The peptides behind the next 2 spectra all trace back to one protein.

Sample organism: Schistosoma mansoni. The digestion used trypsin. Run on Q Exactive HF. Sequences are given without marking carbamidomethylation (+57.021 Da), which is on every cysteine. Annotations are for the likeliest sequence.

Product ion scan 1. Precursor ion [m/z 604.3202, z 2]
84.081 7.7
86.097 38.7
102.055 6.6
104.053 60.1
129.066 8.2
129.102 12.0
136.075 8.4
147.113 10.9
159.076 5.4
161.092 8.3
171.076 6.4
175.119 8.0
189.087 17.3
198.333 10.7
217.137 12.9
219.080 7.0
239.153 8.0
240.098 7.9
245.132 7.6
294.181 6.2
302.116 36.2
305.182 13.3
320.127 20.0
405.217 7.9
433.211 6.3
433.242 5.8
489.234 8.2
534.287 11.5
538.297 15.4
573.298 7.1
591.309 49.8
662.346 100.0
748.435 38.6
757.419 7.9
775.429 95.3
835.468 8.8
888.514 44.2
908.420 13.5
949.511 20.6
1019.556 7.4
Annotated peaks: K-NH3 immonium 84.081, L/I immonium 86.097, M immonium 104.053, int(AG) 129.066, y1-H2O 129.102, y1 147.113, int(GT) 159.076, a2 161.092, b2-H2O 171.076, b2 189.087, int(ML-CO) 217.137, int(SM) 219.080, int(ML) 245.132, b3-H2O 302.116, y3 305.182, b3 320.127, a4 405.217, b4 433.211, y4 433.242, y5 534.287, y6-H2O 573.298, y6 591.309, y7 662.346, y8-H2O 757.419, y8 775.429, y9 888.514, y10 1019.556
Sequence: TSMLLAGTQSAK (confidence 99%)
Likely interfering peptide: EQNSPIYISR/2 at m/z 603.81, with y1 175.119, y4 538.297, y6 748.435, y7 835.468, y8 949.511

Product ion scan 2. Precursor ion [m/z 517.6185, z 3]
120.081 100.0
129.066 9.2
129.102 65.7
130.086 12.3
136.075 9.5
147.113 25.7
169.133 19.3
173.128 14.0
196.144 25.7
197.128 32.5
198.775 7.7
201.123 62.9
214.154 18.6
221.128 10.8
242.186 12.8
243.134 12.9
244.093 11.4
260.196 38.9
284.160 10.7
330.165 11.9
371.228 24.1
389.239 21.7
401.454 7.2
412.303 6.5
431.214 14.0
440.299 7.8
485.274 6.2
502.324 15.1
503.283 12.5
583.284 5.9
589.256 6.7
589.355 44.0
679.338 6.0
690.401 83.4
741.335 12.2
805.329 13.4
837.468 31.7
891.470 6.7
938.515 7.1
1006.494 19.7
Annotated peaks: F immonium 120.081, y1-H2O 129.102, y1-NH3 130.086, y1 147.113, int(SI-CO) 173.128, int(SI) 201.123, b2 242.186, int(IE) 243.134, int(DQ) 244.093, y2 260.196, int(SIE) 330.165, y3-H2O 371.228, y3 389.239, int(TSIE) 431.214, b4 485.274, y4 502.324, y5 589.355, y6 690.401, y7 837.468, y8 938.515
Sequence: IKDQQTFTSIELK (confidence 99%)

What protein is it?
SH3_10 domain-containing protein (A0A5K4F489).